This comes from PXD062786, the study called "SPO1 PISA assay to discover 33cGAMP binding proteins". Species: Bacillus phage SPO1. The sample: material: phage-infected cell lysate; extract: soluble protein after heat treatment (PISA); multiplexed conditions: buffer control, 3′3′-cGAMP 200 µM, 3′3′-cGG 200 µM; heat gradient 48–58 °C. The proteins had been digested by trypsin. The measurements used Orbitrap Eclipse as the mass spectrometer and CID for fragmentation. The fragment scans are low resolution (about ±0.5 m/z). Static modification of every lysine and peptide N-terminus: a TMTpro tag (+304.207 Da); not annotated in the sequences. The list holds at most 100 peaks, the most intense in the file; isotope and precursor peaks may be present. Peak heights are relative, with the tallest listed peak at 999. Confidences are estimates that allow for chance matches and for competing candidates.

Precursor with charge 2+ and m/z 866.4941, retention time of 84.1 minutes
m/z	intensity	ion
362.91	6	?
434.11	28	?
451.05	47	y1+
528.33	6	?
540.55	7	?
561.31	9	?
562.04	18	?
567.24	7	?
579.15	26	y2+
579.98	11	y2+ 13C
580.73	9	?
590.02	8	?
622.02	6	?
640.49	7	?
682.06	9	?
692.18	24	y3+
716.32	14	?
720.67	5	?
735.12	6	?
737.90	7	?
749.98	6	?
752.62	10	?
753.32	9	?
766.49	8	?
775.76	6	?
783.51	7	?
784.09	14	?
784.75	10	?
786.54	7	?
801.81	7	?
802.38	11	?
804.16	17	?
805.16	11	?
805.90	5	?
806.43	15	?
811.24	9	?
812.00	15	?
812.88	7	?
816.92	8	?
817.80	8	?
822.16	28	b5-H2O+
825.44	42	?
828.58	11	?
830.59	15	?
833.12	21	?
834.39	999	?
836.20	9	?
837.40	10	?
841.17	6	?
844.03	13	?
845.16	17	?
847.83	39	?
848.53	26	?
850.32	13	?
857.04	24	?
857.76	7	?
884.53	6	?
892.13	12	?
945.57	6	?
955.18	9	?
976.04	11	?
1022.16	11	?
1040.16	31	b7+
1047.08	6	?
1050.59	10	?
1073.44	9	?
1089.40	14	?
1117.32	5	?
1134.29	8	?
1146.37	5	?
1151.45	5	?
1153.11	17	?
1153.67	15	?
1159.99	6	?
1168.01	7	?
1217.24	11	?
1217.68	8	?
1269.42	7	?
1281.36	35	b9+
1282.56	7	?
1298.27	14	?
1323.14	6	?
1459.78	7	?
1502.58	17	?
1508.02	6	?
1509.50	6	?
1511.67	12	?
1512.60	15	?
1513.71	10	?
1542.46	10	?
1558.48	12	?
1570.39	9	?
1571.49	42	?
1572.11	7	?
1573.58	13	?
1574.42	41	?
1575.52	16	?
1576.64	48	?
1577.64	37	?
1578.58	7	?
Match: EM(+15.99)TGTSLIQK
How sure: good
Modified residues: oxidation on M2
Formula: C62[13C]14H132N14[15N]4O24S
Monoisotopic mass: 1730.9734 Da
Error: +0.2 ppm
Cleavages seen: 3 of 9
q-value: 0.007
Measured neutral mass: 1730.974 Da